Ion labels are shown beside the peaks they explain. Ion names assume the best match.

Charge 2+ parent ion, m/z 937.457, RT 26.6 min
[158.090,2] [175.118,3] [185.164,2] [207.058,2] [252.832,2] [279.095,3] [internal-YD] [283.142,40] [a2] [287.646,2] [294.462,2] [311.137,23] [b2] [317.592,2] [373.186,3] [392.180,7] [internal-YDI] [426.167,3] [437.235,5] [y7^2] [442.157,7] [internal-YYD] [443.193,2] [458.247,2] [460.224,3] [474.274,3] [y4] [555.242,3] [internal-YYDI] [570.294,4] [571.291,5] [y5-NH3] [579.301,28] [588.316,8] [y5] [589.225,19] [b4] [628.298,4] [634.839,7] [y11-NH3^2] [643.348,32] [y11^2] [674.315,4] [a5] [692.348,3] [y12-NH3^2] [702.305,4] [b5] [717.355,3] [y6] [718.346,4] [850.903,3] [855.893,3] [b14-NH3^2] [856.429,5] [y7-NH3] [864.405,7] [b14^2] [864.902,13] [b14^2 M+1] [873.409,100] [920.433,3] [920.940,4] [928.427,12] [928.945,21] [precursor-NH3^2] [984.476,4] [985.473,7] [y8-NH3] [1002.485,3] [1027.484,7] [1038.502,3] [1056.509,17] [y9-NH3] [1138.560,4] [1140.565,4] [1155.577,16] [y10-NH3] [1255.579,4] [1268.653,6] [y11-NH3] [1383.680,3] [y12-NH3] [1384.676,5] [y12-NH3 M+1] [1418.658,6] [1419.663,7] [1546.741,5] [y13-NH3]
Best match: FYYDIVAERENNGRK (confidence 99%)
Modified residues: none
Molecular formula: C83H124N24O26
Calculated mass: 1872.9119 Da
Explained intensity: 55%
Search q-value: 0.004
From protein: oxoglutarate dehydrogenase (succinyl-transferring) (kgd, A5FKI2)
Protein positions: 817-831
Organism: Flavobacterium johnsoniae
Residues the ladder does not order: F1-Y2, Y3-D4, V6-E8, N12-R14

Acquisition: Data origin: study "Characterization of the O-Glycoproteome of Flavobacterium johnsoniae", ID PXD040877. Taxonomy: Flavobacterium johnsoniae UW101. Sample conditions: strain: UW101; material: soluble fraction; extract: SDS-PAGE gel bands, trypsin digest. Proteolytic enzyme: trypsin. Spectrometer: Orbitrap Fusion Lumos.